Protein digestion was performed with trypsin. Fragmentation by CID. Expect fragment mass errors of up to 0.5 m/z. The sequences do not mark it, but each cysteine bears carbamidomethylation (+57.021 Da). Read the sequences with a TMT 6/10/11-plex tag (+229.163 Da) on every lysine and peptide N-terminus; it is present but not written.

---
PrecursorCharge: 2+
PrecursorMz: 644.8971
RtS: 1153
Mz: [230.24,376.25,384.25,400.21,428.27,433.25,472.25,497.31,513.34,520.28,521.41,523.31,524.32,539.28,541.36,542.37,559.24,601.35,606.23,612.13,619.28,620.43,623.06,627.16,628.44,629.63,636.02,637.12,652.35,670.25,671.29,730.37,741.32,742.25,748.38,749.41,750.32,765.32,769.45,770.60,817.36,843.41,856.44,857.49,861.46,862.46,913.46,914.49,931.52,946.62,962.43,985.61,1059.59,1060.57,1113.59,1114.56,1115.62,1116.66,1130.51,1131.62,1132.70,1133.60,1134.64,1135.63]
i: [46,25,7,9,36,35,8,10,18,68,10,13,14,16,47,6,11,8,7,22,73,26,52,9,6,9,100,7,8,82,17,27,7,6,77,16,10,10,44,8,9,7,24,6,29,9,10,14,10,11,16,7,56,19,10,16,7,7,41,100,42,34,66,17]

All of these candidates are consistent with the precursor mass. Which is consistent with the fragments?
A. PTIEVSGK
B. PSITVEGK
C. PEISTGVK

A, that is, PTIEVSGK.

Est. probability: 99%
Marked peaks: 376.25 y1 | 400.21 a2 | 428.27 b2 | 433.25 y2 | 513.34 a3 | 520.28 y3 | 521.41 y3 13C | 523.31 b3-H2O | 524.32 b3-NH3 | 541.36 b3 | 542.37 b3 13C | 601.35 y4-H2O | 619.28 y4 | 620.43 y4 13C | 636.02 prec-H2O^2+ | 652.35 b4-H2O | 670.25 b4 | 671.29 b4 13C | 730.37 y5-H2O | 748.38 y5 | 749.41 y5 13C | 769.45 b5 | 770.60 b5 13C | 843.41 y6-H2O | 856.44 b6 | 857.49 b6 13C | 861.46 y6 | 862.46 y6 13C | 913.46 b7 | 962.43 y7